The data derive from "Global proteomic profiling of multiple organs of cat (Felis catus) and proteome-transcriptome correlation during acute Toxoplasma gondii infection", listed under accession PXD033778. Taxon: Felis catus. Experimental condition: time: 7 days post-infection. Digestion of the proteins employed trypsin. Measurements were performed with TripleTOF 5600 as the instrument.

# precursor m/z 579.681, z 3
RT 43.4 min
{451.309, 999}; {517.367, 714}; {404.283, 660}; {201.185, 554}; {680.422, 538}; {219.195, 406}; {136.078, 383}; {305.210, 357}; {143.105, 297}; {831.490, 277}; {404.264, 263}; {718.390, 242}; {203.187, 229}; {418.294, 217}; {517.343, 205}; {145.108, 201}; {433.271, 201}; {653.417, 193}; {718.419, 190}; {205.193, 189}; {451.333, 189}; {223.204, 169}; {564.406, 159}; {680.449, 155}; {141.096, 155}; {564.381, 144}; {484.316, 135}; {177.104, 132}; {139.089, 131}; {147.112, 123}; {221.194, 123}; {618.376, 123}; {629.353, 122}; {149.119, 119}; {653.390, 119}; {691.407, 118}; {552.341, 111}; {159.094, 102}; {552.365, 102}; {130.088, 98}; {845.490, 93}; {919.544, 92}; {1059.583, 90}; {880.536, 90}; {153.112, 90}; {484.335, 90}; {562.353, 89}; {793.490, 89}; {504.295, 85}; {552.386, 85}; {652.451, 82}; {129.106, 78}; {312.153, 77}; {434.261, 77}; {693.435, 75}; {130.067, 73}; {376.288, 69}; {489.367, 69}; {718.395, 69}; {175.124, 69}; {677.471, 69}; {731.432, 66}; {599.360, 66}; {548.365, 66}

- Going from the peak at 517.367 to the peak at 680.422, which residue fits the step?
  Observed 163.055, residue mass 163.063, matched to tyrosine (Y).

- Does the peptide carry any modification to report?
  Yes, record an iTRAQ 8-plex tag on the N-terminus and an iTRAQ 8-plex tag on K10.

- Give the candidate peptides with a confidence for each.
  (+304.21)-VLYLSGFTTK(+304.21), 99%

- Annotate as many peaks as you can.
  - 136.078: imm(Y)
- 305.210: tag ion
- 376.288: a1
- 404.283: b1
- 451.309: y1
- 489.367: a2
- 517.367: b2
- 552.365: y2
- 653.417: y3
- 680.422: b3
- 880.536: b5
- 919.544: b6-H2O

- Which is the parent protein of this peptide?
  Thy-1 membrane glycoprotein (THY1, A0ABI7YUA5), residues 88 to 97.